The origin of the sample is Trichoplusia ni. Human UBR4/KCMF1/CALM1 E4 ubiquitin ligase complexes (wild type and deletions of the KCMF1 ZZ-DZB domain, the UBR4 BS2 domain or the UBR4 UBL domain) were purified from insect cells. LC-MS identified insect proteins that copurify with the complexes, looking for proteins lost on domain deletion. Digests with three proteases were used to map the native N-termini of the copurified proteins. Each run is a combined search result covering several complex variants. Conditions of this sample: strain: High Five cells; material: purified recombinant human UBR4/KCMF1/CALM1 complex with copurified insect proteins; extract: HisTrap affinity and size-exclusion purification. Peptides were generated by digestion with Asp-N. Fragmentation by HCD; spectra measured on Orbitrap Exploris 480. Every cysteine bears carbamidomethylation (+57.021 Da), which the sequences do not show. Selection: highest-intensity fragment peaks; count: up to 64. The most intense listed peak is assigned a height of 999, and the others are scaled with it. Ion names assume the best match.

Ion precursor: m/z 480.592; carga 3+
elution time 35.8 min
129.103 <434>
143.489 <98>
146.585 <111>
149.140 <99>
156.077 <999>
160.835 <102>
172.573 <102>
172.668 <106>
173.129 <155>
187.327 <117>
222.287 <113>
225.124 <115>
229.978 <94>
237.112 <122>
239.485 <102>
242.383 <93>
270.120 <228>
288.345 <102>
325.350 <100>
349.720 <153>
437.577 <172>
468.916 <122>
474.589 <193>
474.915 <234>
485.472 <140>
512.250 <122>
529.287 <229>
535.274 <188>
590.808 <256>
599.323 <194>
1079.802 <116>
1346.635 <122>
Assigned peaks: 156.077 y1, 590.808 y10-NH3++, 474.915 precursor-NH3+++, 529.287 b9++, 270.120 y2, 599.323 y10++, 474.589 precursor-H2O+++, 535.274 y9++, 437.577 y11+++, 512.250 y4, 225.124 b2-H2O
Peptide call: [Acetyl]-SIKRQATTELNH - very high
PTMs: acetylation on the N-terminus
Elemental formula: C60H102N20O21
Share of listed intensity explained: 52%
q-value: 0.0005
Protein's organism: Trichoplusia ni
Observed mass: 1438.754 Da
Order taken from the database: R4-T8